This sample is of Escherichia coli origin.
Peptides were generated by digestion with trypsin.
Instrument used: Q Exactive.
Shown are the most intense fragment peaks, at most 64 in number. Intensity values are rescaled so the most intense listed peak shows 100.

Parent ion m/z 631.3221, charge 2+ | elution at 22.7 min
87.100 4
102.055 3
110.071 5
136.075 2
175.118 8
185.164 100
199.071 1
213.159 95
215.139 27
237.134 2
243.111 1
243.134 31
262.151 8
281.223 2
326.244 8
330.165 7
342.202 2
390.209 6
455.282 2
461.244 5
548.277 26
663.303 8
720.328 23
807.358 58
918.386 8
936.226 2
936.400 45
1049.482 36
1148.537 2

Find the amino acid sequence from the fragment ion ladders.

Precursor m/z 631.3221 at 2+ works out to 1260.630 Da neutral mass.

y-ion ladder, read starting at the C-terminus, from H2O plus a proton (19.018):
y1 175.118: +156.100 = R
y2 262.151: +87.033 = S
y3 390.209: +128.058 = Q
y4 461.244: +71.035 = A
y5 548.277: +87.033 = S
y6 663.303: +115.026 = D
y7 720.328: +57.025 = G
y8 807.358: +87.030 = S
y9 936.400: +129.042 = E
y10 1049.482: +113.082 = L/I
Intact peptide (MH+) less the final y ion: 212.15 = maybe L/I + V; order not shown

Reading the b ions from the N-terminus, with a proton (1.007) as the start:
b2 213.159: +212.152 = maybe L/I + V; order not shown
b3 326.244: +113.085 = L/I
b4 455.282: +129.038 = E

Partial sequence: <212.152>LESGDSAQSR. Any L could be I.

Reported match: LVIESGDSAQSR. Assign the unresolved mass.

- LV: calculated 212.152, observed 212.152
Calculated mass 1260.631 Da; observed 1260.630 Da.

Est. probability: 99%
Peak labels:
imm(E): 102.055
y1: 175.118
a2: 185.164
b2: 213.159
internal IE-CO: 215.139
internal IE: 243.134
y2: 262.151
b3: 326.244
internal IES: 330.165
internal VIE: 342.202
y3: 390.209
b4: 455.282
y4: 461.244
y5: 548.277
y6: 663.303
y7: 720.328
y8: 807.358
y9-H2O: 918.386
y9: 936.400
y10: 1049.482